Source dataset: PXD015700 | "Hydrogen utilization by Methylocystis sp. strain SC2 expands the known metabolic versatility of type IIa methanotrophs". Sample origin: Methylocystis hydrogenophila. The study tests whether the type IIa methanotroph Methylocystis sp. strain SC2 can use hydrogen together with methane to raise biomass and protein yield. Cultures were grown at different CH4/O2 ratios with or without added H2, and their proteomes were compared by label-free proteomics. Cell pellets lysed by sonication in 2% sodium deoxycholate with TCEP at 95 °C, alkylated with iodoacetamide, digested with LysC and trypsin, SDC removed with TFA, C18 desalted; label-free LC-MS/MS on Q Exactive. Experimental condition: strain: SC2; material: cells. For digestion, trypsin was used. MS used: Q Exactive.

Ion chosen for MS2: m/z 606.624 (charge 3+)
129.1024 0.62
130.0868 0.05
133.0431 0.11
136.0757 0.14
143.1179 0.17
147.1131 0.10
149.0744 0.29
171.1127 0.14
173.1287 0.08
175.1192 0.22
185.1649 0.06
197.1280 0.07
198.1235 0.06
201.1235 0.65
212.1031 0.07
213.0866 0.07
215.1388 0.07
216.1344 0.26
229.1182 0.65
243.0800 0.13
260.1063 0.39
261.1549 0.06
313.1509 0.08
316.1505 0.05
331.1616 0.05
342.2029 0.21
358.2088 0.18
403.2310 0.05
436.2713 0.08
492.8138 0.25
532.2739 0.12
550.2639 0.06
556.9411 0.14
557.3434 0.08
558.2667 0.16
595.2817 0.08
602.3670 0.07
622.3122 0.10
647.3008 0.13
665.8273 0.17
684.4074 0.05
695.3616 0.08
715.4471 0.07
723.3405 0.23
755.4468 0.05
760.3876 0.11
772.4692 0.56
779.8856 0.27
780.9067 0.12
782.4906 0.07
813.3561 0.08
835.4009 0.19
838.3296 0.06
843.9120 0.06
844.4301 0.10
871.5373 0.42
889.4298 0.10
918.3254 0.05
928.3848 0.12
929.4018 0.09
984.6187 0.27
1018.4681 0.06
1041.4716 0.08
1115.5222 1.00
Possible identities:
1) MQIDSKPEELDELDR	very high, 99%
PTMs: none; Theoretical neutral mass: 1816.8513 Da; Share of listed intensity explained: 34%; Bond coverage: 13 of 14; Precursor neutral mass: 1816.850 Da
Interpreted peaks:
129.1024 0.62 [?]
130.0868 0.05 [?]
133.0431 0.11 [?]
136.0757 0.14 [?]
143.1179 0.17 [?]
147.1131 0.10 [?]
149.0744 0.29 [?]
171.1127 0.14 [?]
173.1287 0.08 [?]
175.1192 0.22 [y1]
185.1649 0.06 [?]
197.1280 0.07 [?]
198.1235 0.06 [?]
201.1235 0.65 [?]
212.1031 0.07 [?]
213.0866 0.07 [?]
215.1388 0.07 [?]
216.1344 0.26 [?]
229.1182 0.65 [?]
243.0800 0.13 [b2-NH3]
260.1063 0.39 [b2]
261.1549 0.06 [?]
313.1509 0.08 [int(DSK-H2O)]
316.1505 0.05 [int(IDS)]
331.1616 0.05 [int(DSK)]
342.2029 0.21 [?]
358.2088 0.18 [?]
403.2310 0.05 [y3]
436.2713 0.08 [?]
492.8138 0.25 [?]
532.2739 0.12 [y4]
550.2639 0.06 [?]
556.9411 0.14 [?]
557.3434 0.08 [?]
558.2667 0.16 [y9++]
595.2817 0.08 [?]
602.3670 0.07 [?]
622.3122 0.10 [y10++]
647.3008 0.13 [y5]
665.8273 0.17 [y11++]
684.4074 0.05 [?]
695.3616 0.08 [?]
715.4471 0.07 [?]
723.3405 0.23 [y12++]
755.4468 0.05 [?]
760.3876 0.11 [y6]
772.4692 0.56 [?]
779.8856 0.27 [y13++]
780.9067 0.12 [?]
782.4906 0.07 [?]
813.3561 0.08 [?]
835.4009 0.19 [y14-NH3++]
838.3296 0.06 [?]
843.9120 0.06 [y14++]
844.4301 0.10 [?]
871.5373 0.42 [?]
889.4298 0.10 [y7]
918.3254 0.05 [?]
928.3848 0.12 [?]
929.4018 0.09 [?]
984.6187 0.27 [?]
1018.4681 0.06 [y8]
1041.4716 0.08 [?]
1115.5222 1.00 [y9]